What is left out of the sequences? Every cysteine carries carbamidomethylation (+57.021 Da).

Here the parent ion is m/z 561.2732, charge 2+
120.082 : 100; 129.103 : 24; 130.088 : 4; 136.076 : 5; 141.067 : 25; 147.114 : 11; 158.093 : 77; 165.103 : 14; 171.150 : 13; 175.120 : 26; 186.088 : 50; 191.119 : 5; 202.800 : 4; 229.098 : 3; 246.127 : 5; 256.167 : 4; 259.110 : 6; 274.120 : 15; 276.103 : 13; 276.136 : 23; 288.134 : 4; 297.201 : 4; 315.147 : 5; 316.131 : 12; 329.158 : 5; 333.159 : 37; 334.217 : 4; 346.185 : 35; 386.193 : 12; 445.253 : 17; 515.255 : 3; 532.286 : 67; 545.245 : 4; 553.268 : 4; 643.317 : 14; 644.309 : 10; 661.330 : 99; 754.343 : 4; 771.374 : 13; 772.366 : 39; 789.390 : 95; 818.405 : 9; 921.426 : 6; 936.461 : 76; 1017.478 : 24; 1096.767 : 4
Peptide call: NAFQESVGNR - almost certain, 99%
PTMs: none | Molecular formula: C46H72N16O17 | Mass error: +5.1 ppm | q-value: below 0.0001 | Species: Arabidopsis thaliana
Fragment annotation: 120.082 is imm(F); 661.330 is y6; 789.390 is y7; 158.093 is a2; 936.461 is y8; 532.286 is y5; 186.088 is b2; 772.366 is y7-NH3; 333.159 is b3; 346.185 is y3; 175.120 is y1; 276.136 is internal FQ; 445.253 is y4; 643.317 is y6-H2O; 771.374 is y7-H2O; 316.131 is b3-NH3; 386.193 is y7-H2O 2+; 644.309 is y6-NH3; 315.147 is b3-H2O; 329.158 is y3-NH3; 515.255 is y5-NH3

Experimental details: In terms of species, the sample is from Arabidopsis thaliana. The sample: strain: Col-0; genotype: wild type; material: seedlings (cotyledons); treatment: lincomycin; time: 6 days after sowing; extract: soluble protein fraction. Digestion enzyme: trypsin. The instrument was Q Exactive.